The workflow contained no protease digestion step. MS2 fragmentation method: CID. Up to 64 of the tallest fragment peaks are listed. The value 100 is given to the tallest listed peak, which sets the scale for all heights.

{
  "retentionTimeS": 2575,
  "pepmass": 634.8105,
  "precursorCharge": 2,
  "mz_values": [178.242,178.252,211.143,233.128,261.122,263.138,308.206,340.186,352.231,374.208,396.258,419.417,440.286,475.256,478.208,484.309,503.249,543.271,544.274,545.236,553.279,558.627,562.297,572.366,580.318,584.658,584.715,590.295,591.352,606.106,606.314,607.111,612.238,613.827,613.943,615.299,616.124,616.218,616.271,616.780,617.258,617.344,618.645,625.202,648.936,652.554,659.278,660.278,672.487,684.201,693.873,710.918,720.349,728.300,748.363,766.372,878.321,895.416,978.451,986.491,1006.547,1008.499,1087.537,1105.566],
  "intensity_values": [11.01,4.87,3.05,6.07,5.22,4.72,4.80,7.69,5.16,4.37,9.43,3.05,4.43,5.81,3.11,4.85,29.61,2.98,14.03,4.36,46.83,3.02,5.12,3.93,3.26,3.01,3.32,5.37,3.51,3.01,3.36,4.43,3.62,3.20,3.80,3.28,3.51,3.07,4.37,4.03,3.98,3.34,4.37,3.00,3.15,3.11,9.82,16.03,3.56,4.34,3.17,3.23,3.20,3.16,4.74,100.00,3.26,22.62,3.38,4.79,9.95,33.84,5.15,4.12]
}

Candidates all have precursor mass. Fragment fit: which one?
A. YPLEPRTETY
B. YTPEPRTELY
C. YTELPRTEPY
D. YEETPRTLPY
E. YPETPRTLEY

A
Matched b and y ions per candidate: 10 for A, 4 for B, 4 for C, 4 for D and 6 for E.

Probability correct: 0.99
Peak assignments: 211.143: internal PL, 233.128: a2, 261.122: b2, 340.186: internal PLE, 374.208: b3, 475.256: a4, 503.249: b4, 544.274: b9^2, 553.279: y9^2, 748.363: y6-H2O, 766.372: y6, 895.416: y7, 986.491: b8, 1008.499: y8, 1087.537: b9